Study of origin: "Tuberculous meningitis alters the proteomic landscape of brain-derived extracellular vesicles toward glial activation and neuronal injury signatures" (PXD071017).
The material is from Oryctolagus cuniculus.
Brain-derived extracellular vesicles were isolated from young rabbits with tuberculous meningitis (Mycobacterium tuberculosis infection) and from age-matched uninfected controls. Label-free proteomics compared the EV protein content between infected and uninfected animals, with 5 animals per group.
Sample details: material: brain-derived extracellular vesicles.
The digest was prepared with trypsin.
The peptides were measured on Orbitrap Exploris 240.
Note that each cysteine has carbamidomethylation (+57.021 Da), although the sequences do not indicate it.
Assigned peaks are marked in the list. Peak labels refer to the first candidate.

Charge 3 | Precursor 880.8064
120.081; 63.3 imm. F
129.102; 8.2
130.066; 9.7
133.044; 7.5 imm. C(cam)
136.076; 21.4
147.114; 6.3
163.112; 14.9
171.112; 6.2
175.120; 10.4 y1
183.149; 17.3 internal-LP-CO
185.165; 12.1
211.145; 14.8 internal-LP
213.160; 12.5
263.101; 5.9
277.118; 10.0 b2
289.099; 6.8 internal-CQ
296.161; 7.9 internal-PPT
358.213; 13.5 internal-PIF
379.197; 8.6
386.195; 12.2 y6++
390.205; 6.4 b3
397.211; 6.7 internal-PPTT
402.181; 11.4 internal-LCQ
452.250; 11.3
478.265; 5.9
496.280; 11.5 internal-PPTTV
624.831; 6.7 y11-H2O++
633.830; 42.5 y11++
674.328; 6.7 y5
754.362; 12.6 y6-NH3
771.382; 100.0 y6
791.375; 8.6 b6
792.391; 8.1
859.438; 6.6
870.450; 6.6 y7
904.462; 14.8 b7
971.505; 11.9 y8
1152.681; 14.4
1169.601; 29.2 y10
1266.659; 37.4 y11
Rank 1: FELCQLLPIFLPPTTVPPECLR [confident, 99%]
Formula: C123H194N28O32S2 | Calculated mass: 2639.3855 Da | Bonds covered: 11 of 21 | Observed mass: 2639.397 Da